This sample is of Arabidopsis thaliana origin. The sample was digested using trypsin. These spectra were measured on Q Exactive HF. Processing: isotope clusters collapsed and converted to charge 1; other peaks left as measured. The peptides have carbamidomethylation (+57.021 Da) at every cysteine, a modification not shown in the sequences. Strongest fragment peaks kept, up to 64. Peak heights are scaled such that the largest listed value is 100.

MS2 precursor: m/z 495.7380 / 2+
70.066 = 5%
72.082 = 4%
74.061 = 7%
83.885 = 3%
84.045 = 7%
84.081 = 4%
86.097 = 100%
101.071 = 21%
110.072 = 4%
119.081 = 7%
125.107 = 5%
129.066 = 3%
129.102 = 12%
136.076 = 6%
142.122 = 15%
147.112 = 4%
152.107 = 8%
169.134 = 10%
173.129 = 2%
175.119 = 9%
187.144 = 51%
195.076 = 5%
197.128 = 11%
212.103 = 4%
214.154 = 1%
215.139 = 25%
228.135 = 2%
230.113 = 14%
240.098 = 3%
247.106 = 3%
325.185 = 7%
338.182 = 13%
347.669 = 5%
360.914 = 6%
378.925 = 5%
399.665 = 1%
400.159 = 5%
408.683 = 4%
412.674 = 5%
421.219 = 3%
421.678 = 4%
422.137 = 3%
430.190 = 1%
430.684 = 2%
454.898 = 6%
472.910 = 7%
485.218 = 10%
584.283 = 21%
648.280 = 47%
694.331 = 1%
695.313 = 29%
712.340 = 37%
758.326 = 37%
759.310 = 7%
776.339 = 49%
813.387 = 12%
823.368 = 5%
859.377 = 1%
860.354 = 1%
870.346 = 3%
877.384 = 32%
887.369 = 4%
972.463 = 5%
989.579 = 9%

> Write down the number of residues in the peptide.
The peptide is 7 residues long.

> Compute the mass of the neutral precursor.
989.461 Da, where the mass equals 2 times (m/z − 1.00728).

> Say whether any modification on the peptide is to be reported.
Affirmative: oxidation on M5.

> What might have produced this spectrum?
LTQYM(+15.99)YR - near certain

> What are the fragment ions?
y1 175.119, y2 338.182, y3 485.218, y4 648.280, y5 776.339, y6 877.384, b2 215.139, y3-CH4SO 421.219, y4-CH4SO 584.283, y5-CH4SO 712.340, y5-NH3 759.310, y6-CH4SO 813.387, y6-H2O 859.377, y6-NH3 860.354, y6-H2O(2+) 430.190, y6-NH3(2+) 430.684, b2-H2O 197.128, b3-H2O 325.185, a2 187.144, TQ-H2O internal 212.103, TQ internal 230.113, immonium T 74.061, immonium Q-NH3 84.045, immonium L/I 86.097, immonium Q 101.071, immonium Y 136.076

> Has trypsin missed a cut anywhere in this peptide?
No missed sites.

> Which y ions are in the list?
y1, y2, y3, y4, y5 and y6.

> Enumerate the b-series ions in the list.
b2.

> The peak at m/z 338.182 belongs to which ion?
Peak at m/z 338.182, assigned y2: the last 2 residues (YR), charge 1+.